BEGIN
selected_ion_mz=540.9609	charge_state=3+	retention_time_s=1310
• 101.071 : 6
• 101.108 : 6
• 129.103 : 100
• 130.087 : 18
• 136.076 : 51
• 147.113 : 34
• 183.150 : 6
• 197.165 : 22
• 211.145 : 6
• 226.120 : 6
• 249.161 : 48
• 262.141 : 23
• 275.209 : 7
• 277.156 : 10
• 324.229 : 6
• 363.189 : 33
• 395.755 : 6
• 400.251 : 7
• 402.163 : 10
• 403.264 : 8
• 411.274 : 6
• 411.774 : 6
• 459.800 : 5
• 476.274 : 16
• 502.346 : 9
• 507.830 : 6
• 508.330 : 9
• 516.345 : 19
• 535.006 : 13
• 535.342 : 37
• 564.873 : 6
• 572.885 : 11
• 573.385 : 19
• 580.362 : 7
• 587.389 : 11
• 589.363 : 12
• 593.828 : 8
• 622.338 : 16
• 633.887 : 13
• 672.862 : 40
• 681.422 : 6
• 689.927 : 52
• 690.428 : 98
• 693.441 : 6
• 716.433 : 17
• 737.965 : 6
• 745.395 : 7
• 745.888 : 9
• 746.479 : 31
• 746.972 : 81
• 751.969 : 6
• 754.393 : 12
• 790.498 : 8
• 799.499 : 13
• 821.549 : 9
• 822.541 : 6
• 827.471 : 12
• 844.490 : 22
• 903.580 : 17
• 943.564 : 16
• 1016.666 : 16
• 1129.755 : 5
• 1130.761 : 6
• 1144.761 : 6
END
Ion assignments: 101.07 Q immonium, 101.11 K immonium, 129.10 y1-H2O+, 130.09 y1-NH3+, 136.08 Y immonium, 147.11 y1+, 249.16 a2+, 275.21 y2+, 277.16 b2+, 402.16 TGNE internal, 403.26 y3+, 587.39 y5+, 593.83 y10++, 622.34 y11++, 672.86 y12++, 716.43 y6+, 745.40 y13-H2O++, 754.39 y13++, 827.47 y7-NH3+, 844.49 y7+, 943.56 y8+
Match: LYTGNEVQEALQKK - high, 99%
Modified residues: none
Theoretical neutral mass: 1619.8519 Da
Mass error: +5.5 ppm
Explained intensity: 40%
Bonds covered: 11 of 13
Protein match: tRNA-splicing ligase RtcB (rtcB, Q6LXF9)
Protein's organism: Methanococcus maripaludis
Observed mass: 1619.861 Da
Apparently also in the isolation window: KILNRPVPIIITDK (3+), giving 262.14 y2+, 363.19 y3+, 476.27 y4+, 799.50 y7+, 1144.76 b10+

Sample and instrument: The study covers Nitratidesulfovibrio vulgaris str. Hildenborough and Methanococcus maripaludis S2. Recorded for this sample: material: whole cells; medium: CCMA medium, anaerobic, 37 °C; time: stationary phase. Digestion: trypsin. Data were collected with HCD fragmentation on Orbitrap Exploris 480.